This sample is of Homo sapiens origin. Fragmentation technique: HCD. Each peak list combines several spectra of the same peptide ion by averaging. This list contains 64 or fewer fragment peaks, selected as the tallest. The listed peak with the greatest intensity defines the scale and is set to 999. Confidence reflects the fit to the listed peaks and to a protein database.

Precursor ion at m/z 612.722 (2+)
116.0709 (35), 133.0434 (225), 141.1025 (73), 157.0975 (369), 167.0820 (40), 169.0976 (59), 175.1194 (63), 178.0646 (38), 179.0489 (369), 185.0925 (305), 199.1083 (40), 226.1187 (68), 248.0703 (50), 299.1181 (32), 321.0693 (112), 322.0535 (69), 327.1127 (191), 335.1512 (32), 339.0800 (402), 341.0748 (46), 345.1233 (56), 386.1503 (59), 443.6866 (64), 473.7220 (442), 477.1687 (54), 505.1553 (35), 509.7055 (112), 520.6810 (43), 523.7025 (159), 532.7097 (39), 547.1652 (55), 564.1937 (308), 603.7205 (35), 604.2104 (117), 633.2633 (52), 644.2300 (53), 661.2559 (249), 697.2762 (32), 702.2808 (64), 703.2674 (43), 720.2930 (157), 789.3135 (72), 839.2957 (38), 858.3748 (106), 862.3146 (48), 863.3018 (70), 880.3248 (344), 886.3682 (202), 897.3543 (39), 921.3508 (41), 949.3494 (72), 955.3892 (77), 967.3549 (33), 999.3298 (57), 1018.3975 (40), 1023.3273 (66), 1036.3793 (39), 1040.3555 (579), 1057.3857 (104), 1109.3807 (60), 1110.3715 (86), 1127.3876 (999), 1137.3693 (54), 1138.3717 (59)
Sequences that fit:
- PSC(+57.02)C(+57.02)RPQC(+57.02)C(+57.02): confident, 99%
Chemical formula: C44H73N17O16S4 | Calculated mass: 1223.4304 Da | Cleavages seen: 7 of 8 | Species: Homo sapiens | Residues whose order the peaks leave open: P6-Q7
Peak labels:
133.0434 immonium C(cam)
157.0975 a2
167.0820 b2-H2O
179.0489 y1
185.0925 b2
226.1187 internal-PQ
248.0703 internal-SC(+57.02)
321.0693 y2-H2O
327.1127 b3-H2O
339.0800 y2
345.1233 b3
386.1503 internal-PQC(+57.02)
443.6866 b7++
477.1687 internal-C(+57.02)C(+57.02)R
505.1553 b4
520.6810 y7++
523.7025 b8++
547.1652 y4-NH3
564.1937 y4
603.7205 precursor-H2O++
604.2104 precursor-NH3++
633.2633 a5
644.2300 b5-NH3
661.2559 b5
703.2674 y5-NH3
720.2930 y5
858.3748 a7
863.3018 y6-NH3
880.3248 y6
886.3682 b7
1023.3273 y7-NH3
1040.3555 y7
1109.3807 y8-H2O
1127.3876 y8